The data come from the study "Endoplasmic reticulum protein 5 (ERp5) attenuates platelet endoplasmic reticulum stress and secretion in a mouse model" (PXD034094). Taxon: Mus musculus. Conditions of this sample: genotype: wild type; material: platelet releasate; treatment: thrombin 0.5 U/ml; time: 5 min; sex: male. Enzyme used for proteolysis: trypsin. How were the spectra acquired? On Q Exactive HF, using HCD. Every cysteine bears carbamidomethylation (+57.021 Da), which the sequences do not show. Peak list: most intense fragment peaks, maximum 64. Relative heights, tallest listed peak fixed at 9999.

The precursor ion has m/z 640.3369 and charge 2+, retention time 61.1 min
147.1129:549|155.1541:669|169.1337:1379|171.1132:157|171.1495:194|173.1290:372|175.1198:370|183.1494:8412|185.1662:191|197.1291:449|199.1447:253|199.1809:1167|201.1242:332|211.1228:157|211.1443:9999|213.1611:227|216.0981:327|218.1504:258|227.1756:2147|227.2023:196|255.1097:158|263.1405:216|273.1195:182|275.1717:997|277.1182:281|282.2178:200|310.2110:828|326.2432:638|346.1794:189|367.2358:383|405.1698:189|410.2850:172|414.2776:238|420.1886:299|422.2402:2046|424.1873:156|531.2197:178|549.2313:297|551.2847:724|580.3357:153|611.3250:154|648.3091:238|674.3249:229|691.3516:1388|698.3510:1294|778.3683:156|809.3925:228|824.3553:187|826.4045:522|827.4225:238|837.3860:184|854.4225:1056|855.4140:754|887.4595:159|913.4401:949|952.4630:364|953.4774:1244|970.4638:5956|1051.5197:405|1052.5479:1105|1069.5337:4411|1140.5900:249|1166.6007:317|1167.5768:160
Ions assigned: 147.1129 y1, 218.1504 y2, 275.1717 y3, 422.2402 y4, 551.2847 y5, 698.3510 y6, 826.4045 y7, 913.4401 y8, 970.4638 y9, 1069.5337 y10, 211.1443 b2, 310.2110 b3, 367.2358 b4, 201.1242 y2-NH3, 1051.5197 y10-H2O, 183.1494 a2, 282.2178 a3, 171.1132 int AV, 216.0981 int SQ, 255.1097 int GSQ-H2O, 273.1195 int GSQ, 277.1182 int FE, 420.1886 int GSQF, 424.1873 int FEF
Peptide matches:
* (+26.02)-LAVGSQFEFGAK	more likely than not